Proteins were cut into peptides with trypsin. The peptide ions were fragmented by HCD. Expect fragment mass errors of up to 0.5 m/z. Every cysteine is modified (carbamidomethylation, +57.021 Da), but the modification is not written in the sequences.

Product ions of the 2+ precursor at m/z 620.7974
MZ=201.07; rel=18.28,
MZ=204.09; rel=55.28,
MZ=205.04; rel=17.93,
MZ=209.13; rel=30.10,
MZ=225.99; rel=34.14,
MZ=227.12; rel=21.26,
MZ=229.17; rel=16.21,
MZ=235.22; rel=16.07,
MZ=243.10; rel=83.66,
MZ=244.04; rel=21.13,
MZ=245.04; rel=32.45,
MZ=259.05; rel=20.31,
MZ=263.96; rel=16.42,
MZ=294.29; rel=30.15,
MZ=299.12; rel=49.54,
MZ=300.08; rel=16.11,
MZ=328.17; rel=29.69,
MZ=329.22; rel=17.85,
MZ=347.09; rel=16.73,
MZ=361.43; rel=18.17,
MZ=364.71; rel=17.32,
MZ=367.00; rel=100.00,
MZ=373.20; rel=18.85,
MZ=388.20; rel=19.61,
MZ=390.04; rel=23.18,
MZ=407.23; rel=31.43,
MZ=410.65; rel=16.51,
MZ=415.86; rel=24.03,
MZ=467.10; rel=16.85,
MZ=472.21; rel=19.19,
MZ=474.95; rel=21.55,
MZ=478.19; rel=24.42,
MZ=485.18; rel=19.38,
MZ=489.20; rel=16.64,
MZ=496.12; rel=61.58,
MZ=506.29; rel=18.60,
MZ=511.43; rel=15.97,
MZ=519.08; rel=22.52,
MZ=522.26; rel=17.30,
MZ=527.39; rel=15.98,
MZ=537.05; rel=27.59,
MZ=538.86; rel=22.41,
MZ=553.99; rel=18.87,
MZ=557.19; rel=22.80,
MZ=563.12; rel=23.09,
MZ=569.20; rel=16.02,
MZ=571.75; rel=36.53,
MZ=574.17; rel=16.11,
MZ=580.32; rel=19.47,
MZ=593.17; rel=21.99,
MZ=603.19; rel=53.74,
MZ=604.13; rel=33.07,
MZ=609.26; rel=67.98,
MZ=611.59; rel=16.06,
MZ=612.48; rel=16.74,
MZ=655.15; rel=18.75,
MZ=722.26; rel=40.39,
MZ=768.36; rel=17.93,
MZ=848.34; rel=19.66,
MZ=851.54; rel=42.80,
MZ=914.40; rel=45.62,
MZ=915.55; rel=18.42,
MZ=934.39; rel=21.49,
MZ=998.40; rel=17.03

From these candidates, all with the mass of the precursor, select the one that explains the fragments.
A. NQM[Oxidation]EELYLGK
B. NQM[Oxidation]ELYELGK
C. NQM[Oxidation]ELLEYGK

C = NQM[Oxidation]ELLEYGK.

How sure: high, 99%
Marked peaks: 204.09 [y2], 367.00 [y3], 496.12 [y4], 609.26 [y5], 722.26 [y6], 851.54 [y7], 998.40 [y8], 243.10 [b2], 390.04 [b3], 519.08 [b4], 225.99 [b2-NH3], 611.59 [precursor-H2O++]